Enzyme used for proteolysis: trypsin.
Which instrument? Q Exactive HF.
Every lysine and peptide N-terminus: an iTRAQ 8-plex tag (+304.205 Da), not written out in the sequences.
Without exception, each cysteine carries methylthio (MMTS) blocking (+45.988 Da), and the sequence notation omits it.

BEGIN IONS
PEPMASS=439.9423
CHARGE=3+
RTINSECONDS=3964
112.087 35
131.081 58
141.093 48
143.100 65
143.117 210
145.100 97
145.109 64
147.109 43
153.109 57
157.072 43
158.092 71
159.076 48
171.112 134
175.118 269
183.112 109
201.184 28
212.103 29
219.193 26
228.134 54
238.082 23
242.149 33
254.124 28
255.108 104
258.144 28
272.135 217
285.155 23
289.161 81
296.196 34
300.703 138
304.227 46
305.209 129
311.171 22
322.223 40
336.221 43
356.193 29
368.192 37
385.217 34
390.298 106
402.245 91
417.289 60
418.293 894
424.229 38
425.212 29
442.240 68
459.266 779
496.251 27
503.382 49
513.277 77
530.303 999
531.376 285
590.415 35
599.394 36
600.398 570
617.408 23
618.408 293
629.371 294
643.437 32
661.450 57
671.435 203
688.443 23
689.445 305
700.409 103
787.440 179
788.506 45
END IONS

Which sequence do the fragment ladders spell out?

Neutral precursor mass: 1316.805 Da, from m/z 439.9423 at charge 3+.

y ladder as read from the C-terminus, with water plus a proton (19.018) as the base:
y1 175.118: +156.100 = R
y2 289.161: +114.043 = N
y3 402.245: +113.084 = L/I
y4 459.266: +57.021 = G
y5 530.303: +71.037 = A
y6 629.371: +99.068 = V
y7 700.409: +71.038 = A
y8 787.440: +87.031 = S
Remainder from the last y ion to MH+: 530.37 = a gap consistent with L/I + L/I, after taking off the terminal +304.21

Reading the b ions from the N-terminus, with a proton (1.007) as the start:
b1 418.293: +417.286 = L/I with the terminal +304.21
b2 531.376: +113.083 = L/I
b3 618.408: +87.032 = S
b4 689.445: +71.037 = A

The sequence assigned to this spectrum is LLSAVAGLNR, and its computed mass is 1316.808 Da. The masses do not tell L from I, so that choice is not read from the ladders.

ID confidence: high
Ion assignments: immonium R-NH3 = 112.087, int. SA-CO = 131.081, int. AV-CO = 143.117, y1-NH3 = 158.092, int. SA = 159.076, int. AV = 171.112, y1 = 175.118, int. LN = 228.134, int. AVA = 242.149, int. SAV = 258.144, y2-NH3 = 272.135, int. GLN = 285.155, y2 = 289.161, int. AGLN = 356.193, y3-NH3 = 385.217, a1 = 390.298, y3 = 402.245, b1 = 418.293, y4-NH3 = 442.240, y4 = 459.266, a2 = 503.382, y5-NH3 = 513.277, y5 = 530.303, b2 = 531.376, a3 = 590.415, b3-H2O = 600.398, b3 = 618.408, y6 = 629.371, a4 = 661.450, b4-H2O = 671.435, b4 = 689.445, y7 = 700.409, y8 = 787.440